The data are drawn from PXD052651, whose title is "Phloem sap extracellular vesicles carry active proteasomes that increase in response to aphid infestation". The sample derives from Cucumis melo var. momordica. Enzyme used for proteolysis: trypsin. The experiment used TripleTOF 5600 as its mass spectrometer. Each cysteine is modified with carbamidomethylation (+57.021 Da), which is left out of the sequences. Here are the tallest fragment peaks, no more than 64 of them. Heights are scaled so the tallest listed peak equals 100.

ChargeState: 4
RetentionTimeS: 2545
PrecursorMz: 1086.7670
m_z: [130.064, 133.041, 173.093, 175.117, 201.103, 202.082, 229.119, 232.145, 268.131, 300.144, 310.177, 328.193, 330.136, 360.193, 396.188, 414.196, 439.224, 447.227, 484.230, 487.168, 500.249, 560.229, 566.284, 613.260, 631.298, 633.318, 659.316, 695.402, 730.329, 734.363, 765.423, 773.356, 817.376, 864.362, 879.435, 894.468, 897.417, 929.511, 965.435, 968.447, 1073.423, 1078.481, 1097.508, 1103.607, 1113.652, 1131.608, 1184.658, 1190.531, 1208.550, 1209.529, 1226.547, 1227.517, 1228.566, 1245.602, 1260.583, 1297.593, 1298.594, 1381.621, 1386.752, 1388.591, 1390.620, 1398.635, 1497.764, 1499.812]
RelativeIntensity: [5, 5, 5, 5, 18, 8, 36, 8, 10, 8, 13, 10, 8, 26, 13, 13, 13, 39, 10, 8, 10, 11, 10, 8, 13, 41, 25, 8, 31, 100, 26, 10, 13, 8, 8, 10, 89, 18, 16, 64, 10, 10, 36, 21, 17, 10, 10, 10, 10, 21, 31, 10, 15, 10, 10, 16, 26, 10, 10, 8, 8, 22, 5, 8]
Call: EVVEAMASFNEKPLILALSNPTSQSECTAEEAYTWSQGR
Confidence in the match: probable, 90%
Molecular formula: C187H291N49O66S2
Precursor mass error: +0.6 ppm
Explained intensity: 59%
From protein: Malic enzyme (E6C27_scaffold82G003800, A0A5A7VH34)
Measured neutral mass: 4343.039 Da
Fragment annotation: y1+ +R = 175.117 | y2+ +G = 232.145 | y3+ +Q = 360.193 | y4+ +S = 447.227 | y5+ +W = 633.318 | y6+ +T = 734.363 | y7+ +Y = 897.417 | y8+ +A = 968.447 | y9+ +E = 1097.508 | y10+ +E = 1226.547 | y11+ +A = 1297.593 | y12+ +T = 1398.635 | b2+ +EV = 229.119 | b3+ +V = 328.193 | b6+ +EAM = 659.316 | b8+ +AS = 817.376 | b10+ +FN = 1078.481 | y10-H2O+ = 1208.550 | y10-NH3+ = 1209.529 | y12-NH3+ = 1381.621 | b3-H2O+ = 310.177 | b4-H2O+ = 439.224 | internal TA = 173.093 | internal SN = 202.082 | internal PTSQ = 414.196